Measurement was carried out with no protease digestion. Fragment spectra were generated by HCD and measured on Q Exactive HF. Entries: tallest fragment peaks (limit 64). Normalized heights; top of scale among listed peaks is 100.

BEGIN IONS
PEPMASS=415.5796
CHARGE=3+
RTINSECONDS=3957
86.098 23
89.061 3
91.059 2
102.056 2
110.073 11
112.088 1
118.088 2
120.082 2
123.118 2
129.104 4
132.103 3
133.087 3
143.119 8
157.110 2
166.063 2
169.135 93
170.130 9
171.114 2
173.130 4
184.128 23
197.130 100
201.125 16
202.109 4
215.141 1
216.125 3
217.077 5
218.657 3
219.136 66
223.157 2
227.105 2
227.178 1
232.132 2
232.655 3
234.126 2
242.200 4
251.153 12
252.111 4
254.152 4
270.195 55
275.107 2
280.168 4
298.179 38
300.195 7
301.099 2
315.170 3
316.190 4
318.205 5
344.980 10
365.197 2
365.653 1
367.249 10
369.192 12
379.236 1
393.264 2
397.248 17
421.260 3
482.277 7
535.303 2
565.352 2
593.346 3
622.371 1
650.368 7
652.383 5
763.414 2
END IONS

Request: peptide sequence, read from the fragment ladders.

Precursor: m/z 415.5796; charge: 3+; neutral mass: 1243.717 Da.

y ladder, starting at 19.018 for water plus a proton, read from the C-terminus:
y1 118.088: +99.070 = V
y2 232.132: +114.044 = N
y3 369.192: +137.060 = H
y4 482.277: +113.085 = L/I
y6 652.383: +170.106 = maybe A + V, or G + L/I; order not shown
From the last y ion to the intact peptide (MH+): 592.34 = unidentified residues

The b series goes from the N-terminus, and its starting value is a proton (1.007):
b2 270.195: +269.188 = maybe L/I + R; order not shown
b3 367.249: +97.054 = P
b5 593.346: +226.097 = maybe E + P; order not shown
b6 650.368: +57.022 = G

Across the two ladders, b 650.368 to the complement of y 482.277: 113.09 = L/I

Combined: (269.188 Da)P(226.097 Da)GLLHNV. These steps give only the mass of each gap. Each L may be isoleucine.

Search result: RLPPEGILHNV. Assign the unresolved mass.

RL weighs 269.185, for the gap of 269.188.
PE weighs 226.095, for the gap of 226.097.
The peptide's calculated mass is 1243.704 Da.

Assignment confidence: almost certain, 99%
Fragment ions:
86.098	Imm-L/I
102.056	Imm-E
110.073	Imm-H
112.088	Imm-R-NH3
118.088	y1+
184.128	b3++
232.132	y2+
232.655	b4++
242.200	a2+
270.195	b2+
365.197	LHN internal
367.249	b3+
369.192	y3+
421.260	GILH internal
482.277	y4+
565.352	a5+
593.346	b5+
622.371	a6+
650.368	b6+
652.383	y6+
763.414	y7-H2O+